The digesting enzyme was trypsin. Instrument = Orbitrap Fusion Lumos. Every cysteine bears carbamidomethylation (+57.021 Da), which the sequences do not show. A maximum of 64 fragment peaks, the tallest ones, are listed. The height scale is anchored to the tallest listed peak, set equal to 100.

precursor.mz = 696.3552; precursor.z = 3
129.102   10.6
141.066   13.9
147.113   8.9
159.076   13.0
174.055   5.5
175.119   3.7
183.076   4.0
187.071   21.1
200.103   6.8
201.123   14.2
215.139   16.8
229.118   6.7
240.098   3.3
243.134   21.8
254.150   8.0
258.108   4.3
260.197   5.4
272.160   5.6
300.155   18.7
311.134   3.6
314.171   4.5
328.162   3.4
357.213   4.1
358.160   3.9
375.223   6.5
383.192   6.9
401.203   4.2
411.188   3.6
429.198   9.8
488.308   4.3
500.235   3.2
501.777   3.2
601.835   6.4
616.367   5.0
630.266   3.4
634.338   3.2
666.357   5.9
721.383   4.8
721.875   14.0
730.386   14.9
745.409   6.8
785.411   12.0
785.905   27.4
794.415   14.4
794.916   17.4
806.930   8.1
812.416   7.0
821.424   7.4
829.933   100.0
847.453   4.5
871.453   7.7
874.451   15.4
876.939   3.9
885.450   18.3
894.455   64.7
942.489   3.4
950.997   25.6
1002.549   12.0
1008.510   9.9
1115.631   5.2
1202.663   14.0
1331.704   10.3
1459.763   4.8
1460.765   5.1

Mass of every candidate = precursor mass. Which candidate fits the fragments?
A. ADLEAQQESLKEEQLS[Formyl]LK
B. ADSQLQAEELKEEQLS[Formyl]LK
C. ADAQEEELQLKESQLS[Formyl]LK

A. Matched b and y ion counts: 25 for A, 13 for B and 9 for C.

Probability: 90%
Fragment matches: y1 at 147.113; y2 at 260.197; y3 at 375.223; y4 at 488.308; y5 at 616.367; y6 at 745.409; y7 at 874.451; y8 at 1002.549; y8(2+) at 501.777; y9 at 1115.631; y10 at 1202.663; y10(2+) at 601.835; y11 at 1331.704; y11(2+) at 666.357; y12 at 1459.763; y12(2+) at 730.386; y13(2+) at 794.415; y14(2+) at 829.933; y15(2+) at 894.455; y16(2+) at 950.997; y16(3+) at 634.338; y17(2+) at 1008.510; b2 at 187.071; b3 at 300.155; b4 at 429.198; b5 at 500.235; y1-18 at 129.102; y3-18 at 357.213; y12-18(2+) at 721.383; y12-17(2+) at 721.875; y13-18(2+) at 785.411; y13-17(2+) at 785.905; y14-17(2+) at 821.424; y15-18(2+) at 885.450; y16-17(2+) at 942.489; b4-18 at 411.188; a2 at 159.076; a3 at 272.160; a4 at 401.203; internal AQ at 200.103; internal SL at 201.123; internal LE-28 at 215.139; internal DL at 229.118; internal QE-18 at 240.098; internal LE at 243.134; internal QE at 258.108; internal LEA at 314.171; internal AQQ at 328.162; internal DLE at 358.160; y13(2+) M+1 at 794.916; y12 M+1 at 1460.765